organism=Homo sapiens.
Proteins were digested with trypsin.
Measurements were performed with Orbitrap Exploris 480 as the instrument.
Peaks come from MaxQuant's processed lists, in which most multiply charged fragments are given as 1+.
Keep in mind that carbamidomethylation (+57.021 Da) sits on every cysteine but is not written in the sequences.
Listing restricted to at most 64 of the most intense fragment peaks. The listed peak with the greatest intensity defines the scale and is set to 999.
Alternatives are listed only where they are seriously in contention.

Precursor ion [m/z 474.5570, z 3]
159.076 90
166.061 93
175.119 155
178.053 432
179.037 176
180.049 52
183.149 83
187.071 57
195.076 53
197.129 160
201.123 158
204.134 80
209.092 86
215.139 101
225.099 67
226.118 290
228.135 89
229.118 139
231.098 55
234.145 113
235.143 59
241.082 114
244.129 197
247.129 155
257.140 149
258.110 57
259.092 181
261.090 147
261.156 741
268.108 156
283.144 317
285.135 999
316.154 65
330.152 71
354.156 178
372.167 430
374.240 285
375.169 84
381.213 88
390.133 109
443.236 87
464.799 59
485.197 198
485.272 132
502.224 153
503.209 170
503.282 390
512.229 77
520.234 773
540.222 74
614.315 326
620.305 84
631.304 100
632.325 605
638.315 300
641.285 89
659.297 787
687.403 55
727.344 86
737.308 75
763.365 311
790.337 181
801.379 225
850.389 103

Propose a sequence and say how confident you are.
FHSMK(+27.99)MEEINK (probable)

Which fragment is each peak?
261.156 -> y2 | 374.240 -> y3 | 503.282 -> y4 | 632.325 -> y5 | 763.365 -> y6 | 285.135 -> b2 | 372.167 -> b3 | 503.209 -> b4 | 659.297 -> b5 | 330.152 -> b5^2 | 790.337 -> b6 | 244.129 -> y2-NH3 | 485.272 -> y4-H2O | 614.315 -> y5-H2O | 354.156 -> b3-H2O | 485.197 -> b4-H2O | 641.285 -> b5-H2O | 257.140 -> a2 | 631.304 -> a5 | 225.099 -> internal-HS | 228.135 -> internal-IN | 231.098 -> internal-EE-CO | 241.082 -> internal-EE-H2O | 259.092 -> internal-EE | 261.090 -> internal-ME | 375.169 -> internal-SMK(+27.99) | 390.133 -> internal-MEE | 512.229 -> internal-HSMK(+27.99)

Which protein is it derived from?
DNA repair protein RAD50 (RAD50, Q92878), residues 1135 to 1145.